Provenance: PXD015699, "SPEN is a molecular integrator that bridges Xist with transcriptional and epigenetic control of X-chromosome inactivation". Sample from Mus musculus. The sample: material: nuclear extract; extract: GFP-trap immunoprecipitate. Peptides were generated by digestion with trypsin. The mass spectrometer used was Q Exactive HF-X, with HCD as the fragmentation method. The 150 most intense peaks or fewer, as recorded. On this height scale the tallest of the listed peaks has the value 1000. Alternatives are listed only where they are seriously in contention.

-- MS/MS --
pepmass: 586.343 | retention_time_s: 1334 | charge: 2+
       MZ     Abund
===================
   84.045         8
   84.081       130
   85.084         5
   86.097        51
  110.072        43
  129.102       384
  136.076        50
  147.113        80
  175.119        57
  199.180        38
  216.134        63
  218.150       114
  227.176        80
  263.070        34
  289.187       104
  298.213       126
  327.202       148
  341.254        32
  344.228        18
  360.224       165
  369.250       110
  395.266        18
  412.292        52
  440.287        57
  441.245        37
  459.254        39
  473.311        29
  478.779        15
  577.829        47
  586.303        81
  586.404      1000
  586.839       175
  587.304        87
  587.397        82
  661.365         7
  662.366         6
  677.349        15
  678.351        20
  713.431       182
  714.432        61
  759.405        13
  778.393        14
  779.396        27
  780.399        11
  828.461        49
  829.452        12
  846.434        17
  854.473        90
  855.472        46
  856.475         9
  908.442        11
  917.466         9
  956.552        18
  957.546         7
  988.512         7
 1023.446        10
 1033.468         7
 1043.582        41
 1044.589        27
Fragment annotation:
y1	175.119
y6	713.431
y7	828.461
y8	956.552
y8++	478.779
y9	1043.582
b2	216.134
b3	344.228
b4	459.254
b3-NH3	327.202
b4-H2O	441.245
p-NH3++	577.829
imm Q-NH3	84.045
imm K-NH3	84.081
imm L/I	86.097
imm K-NH3 13C	85.084
y6 13C	714.432
y9 13C	1044.589
Putative peptide: KSKDPLLSQR (confident)
Modified residues: none
Matched intensity: 23%
Bonds covered: 5 of 9
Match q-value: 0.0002
Taxon: Mus musculus
Neutral mass: 1170.671 Da